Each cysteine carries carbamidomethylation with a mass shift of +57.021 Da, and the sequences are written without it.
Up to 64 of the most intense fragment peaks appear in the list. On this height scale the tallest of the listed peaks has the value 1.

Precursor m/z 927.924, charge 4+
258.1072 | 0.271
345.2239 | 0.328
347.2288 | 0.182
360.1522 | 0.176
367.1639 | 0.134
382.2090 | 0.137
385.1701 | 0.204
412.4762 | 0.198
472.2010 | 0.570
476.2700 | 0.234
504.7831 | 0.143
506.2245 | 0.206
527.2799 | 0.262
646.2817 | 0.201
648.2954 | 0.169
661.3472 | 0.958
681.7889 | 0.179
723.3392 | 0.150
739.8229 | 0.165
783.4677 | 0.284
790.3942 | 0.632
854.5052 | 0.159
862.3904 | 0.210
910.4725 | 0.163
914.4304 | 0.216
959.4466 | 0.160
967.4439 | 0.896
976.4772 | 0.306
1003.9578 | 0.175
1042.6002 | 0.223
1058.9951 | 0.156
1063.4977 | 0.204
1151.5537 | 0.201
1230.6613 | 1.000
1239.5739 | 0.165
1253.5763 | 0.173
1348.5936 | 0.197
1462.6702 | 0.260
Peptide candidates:
1) ATAFDAADVGSDAVGVEQAPSAESPNTSSWEGQELSK, probability 90%
Modified residues: none | Molecular formula: C156H238N42O63 | Explained intensity: 55% | From protein: Electron transfer flavoprotein subunit alpha (TRIADDRAFT_63743, B3RRS3) | Position in protein: 177-213 | Measured neutral mass: 3707.667 Da
Peak annotations:
258.1072 | 0.271 "int. EQ"
345.2239 | 0.328 "unknown"
347.2288 | 0.182 "y3"
360.1522 | 0.176 "unknown"
367.1639 | 0.134 "unknown"
382.2090 | 0.137 "unknown"
385.1701 | 0.204 "int. PSAE"
412.4762 | 0.198 "unknown"
472.2010 | 0.570 "int. PSAES"
476.2700 | 0.234 "y4"
504.7831 | 0.143 "unknown"
506.2245 | 0.206 "b5"
527.2799 | 0.262 "unknown"
646.2817 | 0.201 "unknown"
648.2954 | 0.169 "b7"
661.3472 | 0.958 "y6"
681.7889 | 0.179 "unknown"
723.3392 | 0.150 "y13-17(2+)"
739.8229 | 0.165 "unknown"
783.4677 | 0.284 "unknown"
790.3942 | 0.632 "y7"
854.5052 | 0.159 "unknown"
862.3904 | 0.210 "b9"
910.4725 | 0.163 "unknown"
914.4304 | 0.216 "unknown"
959.4466 | 0.160 "y8-17"
967.4439 | 0.896 "y18(2+)"
976.4772 | 0.306 "y8"
1003.9578 | 0.175 "unknown"
1042.6002 | 0.223 "unknown"
1058.9951 | 0.156 "unknown"
1063.4977 | 0.204 "y9"
1151.5537 | 0.201 "unknown"
1230.6613 | 1.000 "unknown"
1239.5739 | 0.165 "unknown"
1253.5763 | 0.173 "unknown"
1348.5936 | 0.197 "b15"
1462.6702 | 0.260 "y13"

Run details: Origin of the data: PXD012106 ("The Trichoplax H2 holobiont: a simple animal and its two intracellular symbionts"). Derived from Trichoplax sp. H2. Recorded for this sample: material: whole animals. For digestion, trypsin was used. Acquisition details: instrument Q Exactive, fragmentation HCD.